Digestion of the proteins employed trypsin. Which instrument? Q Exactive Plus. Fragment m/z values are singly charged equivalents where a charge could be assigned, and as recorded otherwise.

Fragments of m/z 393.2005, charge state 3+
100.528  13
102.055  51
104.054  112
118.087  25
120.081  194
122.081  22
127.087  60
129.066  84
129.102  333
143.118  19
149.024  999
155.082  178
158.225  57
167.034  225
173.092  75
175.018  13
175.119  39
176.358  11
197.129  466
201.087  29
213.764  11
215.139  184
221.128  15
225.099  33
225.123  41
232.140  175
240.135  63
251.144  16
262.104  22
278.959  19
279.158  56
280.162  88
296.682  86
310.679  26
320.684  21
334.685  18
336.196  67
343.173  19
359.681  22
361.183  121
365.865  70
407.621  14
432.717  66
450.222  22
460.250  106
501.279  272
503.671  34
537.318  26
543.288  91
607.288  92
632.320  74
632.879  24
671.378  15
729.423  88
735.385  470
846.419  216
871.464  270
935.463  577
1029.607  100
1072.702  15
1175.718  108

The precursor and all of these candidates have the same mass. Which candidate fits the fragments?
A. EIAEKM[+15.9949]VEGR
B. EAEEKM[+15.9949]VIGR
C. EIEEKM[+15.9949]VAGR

A, that is, EIAEKM[+15.9949]VEGR. Matching the b and y ions to the spectrum gives 9 for A, 3 for B and 3 for C.

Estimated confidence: confident, 99%
Assigned peaks: a1+ 102.055 | immonium M 104.054 | y1+ 175.119 | a2+ 215.139 | b2-H2O+ 225.123 | y2+ 232.140 | y3-H2O+ 343.173 | b6++ 359.681 | y3+ 361.183 | y7++ 432.717 | y4+ 460.250 | y5-CH4SO+ 543.288 | y5+ 607.288 | y6+ 735.385 | y7-H2O+ 846.419 | y8-CH4SO+ 871.464 | y8+ 935.463